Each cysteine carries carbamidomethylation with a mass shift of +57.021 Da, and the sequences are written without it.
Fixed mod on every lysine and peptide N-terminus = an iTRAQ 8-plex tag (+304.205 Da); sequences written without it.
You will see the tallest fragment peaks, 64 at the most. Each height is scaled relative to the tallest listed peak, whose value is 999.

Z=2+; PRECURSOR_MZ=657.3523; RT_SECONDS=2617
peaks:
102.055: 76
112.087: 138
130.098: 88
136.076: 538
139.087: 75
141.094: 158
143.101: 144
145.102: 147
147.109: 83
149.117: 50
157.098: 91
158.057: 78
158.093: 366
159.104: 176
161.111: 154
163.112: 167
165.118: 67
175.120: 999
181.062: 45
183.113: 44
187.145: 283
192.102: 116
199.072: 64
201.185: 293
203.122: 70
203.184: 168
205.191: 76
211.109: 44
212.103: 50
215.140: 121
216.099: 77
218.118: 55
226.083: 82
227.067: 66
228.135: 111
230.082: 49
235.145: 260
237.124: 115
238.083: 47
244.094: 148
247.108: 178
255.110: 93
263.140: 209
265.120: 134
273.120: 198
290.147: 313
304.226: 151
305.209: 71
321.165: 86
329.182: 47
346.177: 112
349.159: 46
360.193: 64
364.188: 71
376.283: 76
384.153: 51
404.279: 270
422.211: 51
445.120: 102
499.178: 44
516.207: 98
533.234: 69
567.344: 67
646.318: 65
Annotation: 175.120 = y1 | 290.147 = y2 | 533.234 = y4 | 646.318 = y5 | 404.279 = b1 | 567.344 = b2 | 158.093 = y1-NH3 | 273.120 = y2-NH3 | 516.207 = y4-NH3 | 376.283 = a1 | 329.182 = internal TLN | 102.055 = imm E | 112.087 = imm R-NH3 | 136.076 = imm Y | 305.209 = tag ion
Best hit: VYTLNEDR
Estimated confidence: 0.99
Runners-up: n/a
Molecular formula: C50[13C]7H92N15[15N]O19; Precursor mass error: -2.2 ppm; Explained intensity: 39%; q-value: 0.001; Neutral mass: 1312.690 Da; Stretches of unproven order: N5-E6

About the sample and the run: The biological source of the sample is Rattus rattus. Digestion enzyme: trypsin. Setup: LTQ Orbitrap Velos, HCD.